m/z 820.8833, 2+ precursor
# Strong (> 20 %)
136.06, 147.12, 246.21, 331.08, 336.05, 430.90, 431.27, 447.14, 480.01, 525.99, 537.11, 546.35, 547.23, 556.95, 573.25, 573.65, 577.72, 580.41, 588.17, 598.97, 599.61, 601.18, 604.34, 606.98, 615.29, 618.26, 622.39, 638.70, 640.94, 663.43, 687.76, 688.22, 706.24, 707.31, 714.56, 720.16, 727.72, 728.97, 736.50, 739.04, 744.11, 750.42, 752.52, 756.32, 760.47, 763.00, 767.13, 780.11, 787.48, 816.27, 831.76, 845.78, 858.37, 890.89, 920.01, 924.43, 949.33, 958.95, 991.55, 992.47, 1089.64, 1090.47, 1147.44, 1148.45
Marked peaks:
mz,ion
147.12,y1 +K
246.21,y2 +V
431.27,y4 +GQ
546.35,y5 +N(+0.98)
706.24,y6 +C(+57.02)
991.55,y9 +ATI
1090.47,y10 +V
1147.44,y11 +G
336.05,b3 +GYD
688.22,y6-H2O
622.39,a7
136.06,immonium Y
992.47,y9 isotope
Match: GYDSAGVATIC(+57.02)N(+0.98)GQVK
P(correct): 0.90
Mods: carbamidomethylation on C11 and deamidation on N12
Molecular formula: C68H109N19O26S
Calculated mass: 1639.7512 Da
Precursor mass error: +0.5 ppm
Intensity explained: 19%
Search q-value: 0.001
Order not fixed by the main ion series: G1-D3, S4-A5, A8-I10, G13-Q14

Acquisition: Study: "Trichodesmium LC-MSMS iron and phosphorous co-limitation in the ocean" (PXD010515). The sample is from Trichodesmium erythraeum IMS101. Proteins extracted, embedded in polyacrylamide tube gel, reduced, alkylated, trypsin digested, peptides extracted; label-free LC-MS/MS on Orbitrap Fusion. Sample conditions: strain: IMS101. Proteins were cut into peptides with trypsin. Instrument used: Orbitrap Fusion. Fragment masses are of low resolution, good to about 0.5 m/z.